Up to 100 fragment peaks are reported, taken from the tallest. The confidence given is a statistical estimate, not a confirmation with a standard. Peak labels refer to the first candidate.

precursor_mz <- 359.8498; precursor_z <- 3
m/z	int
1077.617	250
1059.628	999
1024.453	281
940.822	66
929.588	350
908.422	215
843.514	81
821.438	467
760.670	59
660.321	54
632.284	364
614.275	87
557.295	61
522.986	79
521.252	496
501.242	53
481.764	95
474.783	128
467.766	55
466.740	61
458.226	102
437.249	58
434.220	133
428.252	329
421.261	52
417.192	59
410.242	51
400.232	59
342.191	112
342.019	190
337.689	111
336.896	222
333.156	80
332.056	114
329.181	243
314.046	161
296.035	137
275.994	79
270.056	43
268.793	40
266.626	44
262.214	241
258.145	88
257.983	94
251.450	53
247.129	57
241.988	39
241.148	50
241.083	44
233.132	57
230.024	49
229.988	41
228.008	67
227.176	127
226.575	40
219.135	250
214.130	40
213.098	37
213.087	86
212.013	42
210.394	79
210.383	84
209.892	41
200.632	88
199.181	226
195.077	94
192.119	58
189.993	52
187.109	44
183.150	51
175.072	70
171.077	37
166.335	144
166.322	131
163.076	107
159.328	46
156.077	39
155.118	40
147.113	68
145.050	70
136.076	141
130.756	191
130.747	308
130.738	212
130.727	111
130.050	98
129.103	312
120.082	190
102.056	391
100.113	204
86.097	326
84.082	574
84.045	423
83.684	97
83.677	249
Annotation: 84.082 Imm-K-NH3; 521.252 y4; 84.045 Imm-E-H2O; 102.056 Imm-E; 632.284 y5-H2O; 428.252 b4; 329.181 b3; 434.220 y3; 258.145 b2; 557.295 b5; 417.192 y3-NH3; 410.242 b4-H2O
Ranking:
1. KEAVESQRM (confidence 0.90)
Calculated mass: 1076.5284 Da
Precursor mass error: -0.8 ppm
Explained intensity: 24%
Neutral mass: 1076.528 Da
Residues the ladder does not order: K1-E2, Q7-M9

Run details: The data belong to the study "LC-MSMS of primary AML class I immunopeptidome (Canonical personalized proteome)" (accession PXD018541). The sample was sourced from Homo sapiens. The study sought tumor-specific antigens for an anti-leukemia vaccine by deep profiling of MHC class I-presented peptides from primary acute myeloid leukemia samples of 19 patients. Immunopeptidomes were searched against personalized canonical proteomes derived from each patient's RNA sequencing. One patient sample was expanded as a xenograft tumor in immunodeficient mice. Experimental condition: material: xenograft tumor from NSG mouse; clinical group: acute myeloid leukemia; extract: MHC class I peptides. No digest: the peptides were measured without adding a protease. Data acquired on Q Exactive HF.